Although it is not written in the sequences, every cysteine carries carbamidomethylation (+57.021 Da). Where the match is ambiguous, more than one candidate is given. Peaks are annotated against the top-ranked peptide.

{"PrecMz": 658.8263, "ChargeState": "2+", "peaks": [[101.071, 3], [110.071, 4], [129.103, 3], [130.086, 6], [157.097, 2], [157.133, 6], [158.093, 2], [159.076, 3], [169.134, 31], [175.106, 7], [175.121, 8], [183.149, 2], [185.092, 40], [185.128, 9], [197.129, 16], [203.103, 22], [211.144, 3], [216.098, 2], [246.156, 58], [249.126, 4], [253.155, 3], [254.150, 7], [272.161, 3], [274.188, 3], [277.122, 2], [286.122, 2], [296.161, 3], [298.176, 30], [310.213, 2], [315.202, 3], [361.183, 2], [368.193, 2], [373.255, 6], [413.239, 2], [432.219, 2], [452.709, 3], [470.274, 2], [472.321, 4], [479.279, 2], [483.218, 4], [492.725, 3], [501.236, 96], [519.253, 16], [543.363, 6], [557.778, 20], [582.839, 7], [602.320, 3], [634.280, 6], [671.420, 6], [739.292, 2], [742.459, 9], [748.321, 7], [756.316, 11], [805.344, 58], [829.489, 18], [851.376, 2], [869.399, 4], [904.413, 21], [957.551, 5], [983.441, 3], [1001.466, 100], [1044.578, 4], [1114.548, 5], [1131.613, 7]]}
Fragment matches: 175.12 y1+ +R, 246.16 y2+ +A, 361.18 y3+ +D, 432.22 y4+ +A, 519.25 y5+ +S, 634.28 y6+ +D, 748.32 y7+ +N, 805.34 y8+ +G, 904.41 y9+ +V, 452.71 y9++, 1001.47 y10+ +P, 501.24 y10++, 1114.55 y11+ +L, 557.78 y11++, 203.10 b2+ +TT, 413.24 b4+ +LP, 158.09 y1-NH3+, 492.73 y10-NH3++, 185.09 b2-H2O+, 298.18 b3-H2O+, 175.11 a2+, 129.10 int(VG-CO), 157.10 int(VG), 159.08 int(SA), 169.13 int(PV-CO), 183.15 int(LP-CO), 197.13 int(PV), 211.14 int(LP), 254.15 int(PVG), 310.21 int(LPV), 368.19 int(PVGN), 483.22 int(PVGND)
Best hit: TTLPVGNDSADAR (prob. 0.99)
Mods: none
Formula: C53H89N17O22
Error: +0.9 ppm
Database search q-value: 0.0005
From protein: DUF1857 domain-containing protein (C7S16_5179, A0AAW9CTT0)

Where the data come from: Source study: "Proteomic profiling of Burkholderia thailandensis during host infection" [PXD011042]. Species listed for the study: Homo sapiens and Burkholderia thailandensis. The peptides result from digestion with trypsin. The instrument used was Q Exactive.